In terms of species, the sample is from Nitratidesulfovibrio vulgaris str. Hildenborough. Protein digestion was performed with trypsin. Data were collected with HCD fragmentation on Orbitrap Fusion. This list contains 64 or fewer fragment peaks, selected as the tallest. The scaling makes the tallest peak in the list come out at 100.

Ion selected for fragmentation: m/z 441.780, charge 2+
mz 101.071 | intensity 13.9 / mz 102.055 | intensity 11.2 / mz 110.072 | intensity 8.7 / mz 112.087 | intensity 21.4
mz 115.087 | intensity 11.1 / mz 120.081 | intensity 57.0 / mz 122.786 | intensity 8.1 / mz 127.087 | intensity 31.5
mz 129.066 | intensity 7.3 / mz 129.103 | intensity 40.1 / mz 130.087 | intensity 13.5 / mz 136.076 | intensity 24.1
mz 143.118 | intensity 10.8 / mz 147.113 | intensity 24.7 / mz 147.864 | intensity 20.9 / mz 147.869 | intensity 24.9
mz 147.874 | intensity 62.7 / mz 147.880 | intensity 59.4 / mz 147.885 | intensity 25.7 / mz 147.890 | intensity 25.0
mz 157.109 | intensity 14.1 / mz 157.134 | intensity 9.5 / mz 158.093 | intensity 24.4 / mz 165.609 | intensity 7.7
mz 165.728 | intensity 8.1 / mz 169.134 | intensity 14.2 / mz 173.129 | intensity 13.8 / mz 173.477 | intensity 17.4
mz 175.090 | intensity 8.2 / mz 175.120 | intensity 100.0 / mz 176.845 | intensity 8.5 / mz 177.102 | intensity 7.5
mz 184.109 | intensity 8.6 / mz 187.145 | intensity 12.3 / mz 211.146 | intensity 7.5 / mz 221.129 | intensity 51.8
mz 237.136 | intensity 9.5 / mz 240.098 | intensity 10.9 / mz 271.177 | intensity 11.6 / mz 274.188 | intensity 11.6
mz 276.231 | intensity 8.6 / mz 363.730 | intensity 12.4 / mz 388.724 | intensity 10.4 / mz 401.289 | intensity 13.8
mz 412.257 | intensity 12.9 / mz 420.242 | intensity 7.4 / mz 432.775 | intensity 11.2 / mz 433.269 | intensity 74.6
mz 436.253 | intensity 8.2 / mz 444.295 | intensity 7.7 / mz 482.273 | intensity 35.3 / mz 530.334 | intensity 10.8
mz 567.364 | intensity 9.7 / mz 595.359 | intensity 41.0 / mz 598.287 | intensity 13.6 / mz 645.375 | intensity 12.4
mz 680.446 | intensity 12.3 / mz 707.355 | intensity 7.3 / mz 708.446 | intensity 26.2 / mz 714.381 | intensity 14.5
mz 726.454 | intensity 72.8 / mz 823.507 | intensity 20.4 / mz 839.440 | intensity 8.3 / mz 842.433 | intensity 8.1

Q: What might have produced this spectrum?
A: RPVEILR
How sure: 0.98

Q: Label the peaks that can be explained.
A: 102.055 imm E, 112.087 imm R-NH3, 157.109 y1-H2O, 158.093 y1-NH3, 175.120 y1, 237.136 b2-NH3, 271.177 y2-NH3, 363.730 y6++, 401.289 y3, 432.775 precursor-H2O++, 433.269 precursor-NH3++, 482.273 b4, 530.334 y4, 567.364 a5, 595.359 b5, 680.446 a6, 708.446 b6, 726.454 y6